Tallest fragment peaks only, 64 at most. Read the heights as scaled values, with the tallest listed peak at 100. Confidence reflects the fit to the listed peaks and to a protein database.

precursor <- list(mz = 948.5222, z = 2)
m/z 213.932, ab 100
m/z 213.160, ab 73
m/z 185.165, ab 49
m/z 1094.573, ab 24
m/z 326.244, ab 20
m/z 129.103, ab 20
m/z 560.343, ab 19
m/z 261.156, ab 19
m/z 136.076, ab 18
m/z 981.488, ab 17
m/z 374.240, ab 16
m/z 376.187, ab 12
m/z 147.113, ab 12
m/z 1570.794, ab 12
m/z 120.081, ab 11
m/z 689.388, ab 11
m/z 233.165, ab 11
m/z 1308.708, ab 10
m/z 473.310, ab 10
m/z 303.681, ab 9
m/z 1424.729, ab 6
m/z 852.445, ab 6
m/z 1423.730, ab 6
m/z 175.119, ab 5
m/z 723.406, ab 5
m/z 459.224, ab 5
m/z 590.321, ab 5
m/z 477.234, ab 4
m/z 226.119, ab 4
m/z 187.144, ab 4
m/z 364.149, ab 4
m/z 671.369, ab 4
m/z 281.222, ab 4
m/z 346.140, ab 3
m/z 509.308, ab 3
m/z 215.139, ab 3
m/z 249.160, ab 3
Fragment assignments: 120.081 = Imm-F, 129.103 = y1-18, 136.076 = Imm-Y, 147.113 = y1, 185.165 = a2, 187.144 = internal-TL-28, 213.160 = b2, 215.139 = internal-TL, 261.156 = y2, 326.244 = b3, 346.140 = internal-FDT-18, 364.149 = internal-FDT, 374.240 = y3, 376.187 = internal-LFD, 473.310 = b4, 477.234 = internal-LFDT, 560.343 = y5, 671.369 = b6-18, 689.388 = b6, 723.406 = y6, 852.445 = y7, 981.488 = y8, 1094.573 = y9, 1308.708 = y11, 1423.730 = b12, 1424.729 = b12 isotope, 1570.794 = y13
Leading candidate: IVLFDTLLEEYSVLNK, 0.99
Mods: none | Molecular formula: C89H142N18O27 | Theoretical neutral mass: 1895.0292 Da | Explained intensity: 73% | Backbone bonds with an ion: 14 of 15 | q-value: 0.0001 | From protein: CAAX prenyl protease 1 homolog (ZMPSTE24, O75844) | Location: 277-292 | Taxon: Homo sapiens | Observed mass: 1895.030 Da | Residues whose order the peaks leave open: I1-V2

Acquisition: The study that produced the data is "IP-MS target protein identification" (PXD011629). Conditions of this sample: material: SDS-PAGE gel band of immunoprecipitate; treatment: immunoprecipitation with monoclonal antibody; extract: antibody pull-down, in-gel digest. The protease here was trypsin. Tandem mass spectra were obtained by HCD.